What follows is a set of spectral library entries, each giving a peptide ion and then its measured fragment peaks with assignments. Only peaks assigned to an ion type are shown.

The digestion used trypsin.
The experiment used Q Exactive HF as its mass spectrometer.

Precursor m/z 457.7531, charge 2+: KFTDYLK
84.081 ... 999 (imm K-17) / 86.097 ... 169 (imm L/I) / 101.108 ... 14 (a1) / 120.081 ... 61 (imm F) / 129.102 ... 381 (y1-18) / 130.086 ... 115 (y1-17) / 136.076 ... 84 (imm Y) / 147.113 ... 153 (y1)
260.196 ... 45 (y2) / 346.139 ... 11 (FTD-18 internal) / 364.150 ... 37 (FTD internal) / 380.145 ... 47 (TDY internal) / 423.259 ... 37 (y3) / 492.244 ... 11 (b4) / 639.328 ... 40 (y5) / 655.305 ... 13 (b5)
786.411 ... 45 (y6)
How sure: confident